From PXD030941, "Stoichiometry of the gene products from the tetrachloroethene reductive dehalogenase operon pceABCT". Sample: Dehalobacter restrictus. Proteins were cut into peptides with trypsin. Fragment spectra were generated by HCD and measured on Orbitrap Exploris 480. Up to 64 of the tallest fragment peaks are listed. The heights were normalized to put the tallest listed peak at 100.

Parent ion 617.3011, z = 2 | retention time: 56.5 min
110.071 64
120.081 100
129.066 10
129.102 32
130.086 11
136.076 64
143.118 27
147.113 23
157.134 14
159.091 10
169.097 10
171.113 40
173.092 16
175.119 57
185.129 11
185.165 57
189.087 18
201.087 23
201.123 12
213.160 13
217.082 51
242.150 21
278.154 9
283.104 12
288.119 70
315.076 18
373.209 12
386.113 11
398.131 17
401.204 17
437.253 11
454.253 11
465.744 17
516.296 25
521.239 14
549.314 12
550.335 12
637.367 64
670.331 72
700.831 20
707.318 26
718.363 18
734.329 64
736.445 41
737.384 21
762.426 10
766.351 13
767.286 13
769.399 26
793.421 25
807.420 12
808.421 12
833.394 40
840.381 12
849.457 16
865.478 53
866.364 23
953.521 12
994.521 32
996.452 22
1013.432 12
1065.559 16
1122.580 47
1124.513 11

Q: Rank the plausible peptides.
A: SEAIVPEWM(ox)R (prob. 0.99)

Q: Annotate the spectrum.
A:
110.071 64 ?
120.081 100 ?
129.066 10 ?
129.102 32 ?
130.086 11 ?
136.076 64 ?
143.118 27 ?
147.113 23 ?
157.134 14 ?
159.091 10 W immonium
169.097 10 ?
171.113 40 ?
173.092 16 ?
175.119 57 y1
185.129 11 ?
185.165 57 ?
189.087 18 a2
201.087 23 ?
201.123 12 ?
213.160 13 ?
217.082 51 b2
242.150 21 ?
278.154 9 ?
283.104 12 ?
288.119 70 b3
315.076 18 ?
373.209 12 a4
386.113 11 ?
398.131 17 ?
401.204 17 b4
437.253 11 ?
454.253 11 ?
465.744 17 ?
516.296 25 ?
521.239 14 ?
549.314 12 ?
550.335 12 ?
637.367 64 ?
670.331 72 y5-CH4SO
700.831 20 ?
707.318 26 ?
718.363 18 ?
734.329 64 y5
736.445 41 ?
737.384 21 ?
762.426 10 ?
766.351 13 ?
767.286 13 ?
769.399 26 y6-CH4SO
793.421 25 ?
807.420 12 ?
808.421 12 ?
833.394 40 y6
840.381 12 ?
849.457 16 ?
865.478 53 ?
866.364 23 ?
953.521 12 y8-CH4SO
994.521 32 ?
996.452 22 ?
1013.432 12 ?
1065.559 16 ?
1122.580 47 ?
1124.513 11 ?

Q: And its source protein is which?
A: Chaperone protein HtpG (htpG, A0A857DKR0), residues 305 to 314.